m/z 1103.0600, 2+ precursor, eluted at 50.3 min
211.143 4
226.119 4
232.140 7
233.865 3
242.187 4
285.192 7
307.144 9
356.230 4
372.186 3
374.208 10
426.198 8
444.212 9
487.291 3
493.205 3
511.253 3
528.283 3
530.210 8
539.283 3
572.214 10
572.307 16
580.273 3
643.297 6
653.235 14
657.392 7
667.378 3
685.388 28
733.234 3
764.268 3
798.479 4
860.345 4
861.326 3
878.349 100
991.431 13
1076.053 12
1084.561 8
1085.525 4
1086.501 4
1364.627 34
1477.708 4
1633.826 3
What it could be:
1) (carb)-LKAGDTVIPLYIPQC(cam)GEC(cam)K	firm
Elemental formula: C96H157N25O30S2; Calculated monoisotopic mass: 2204.0970 Da; Precursor mass error: +3.8 ppm; Cleavages seen: 10 of 18; From protein: Alcohol dehydrogenase class-3 (ADH5, P11766); Residues: 83-101; Organism: Homo sapiens; Neutral mass: 2204.105 Da
What each peak is: [(878.35, "y7"), (1364.63, "y11"), (653.24, "y5"), (991.43, "y8"), (572.21, "int PQC(cam)GE"), (374.21, "int PLY"), (307.14, "y2"), (285.19, "b2"), (860.35, "y7-H2O"), (211.14, "int IP"), (226.12, "int PQ"), (1477.71, "y12"), (356.23, "b3"), (493.21, "y4"), (528.28, "b5"), (372.19, "int KAGD"), (511.25, "b5-NH3"), (764.27, "y6-NH3"), (861.33, "y7-NH3"), (487.29, "int IPLY")]

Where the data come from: Sampled organism(s): Homo sapiens. Conditions of this sample: material: lung tissue; clinical group: lung squamous cell carcinoma tumor; method: label-free LC-MS/MS, Q Exactive, basic reversed-phase fractionation; fraction: bRPLC fraction 07. The proteins were cleaved with trypsin. Peptides were fragmented with HCD.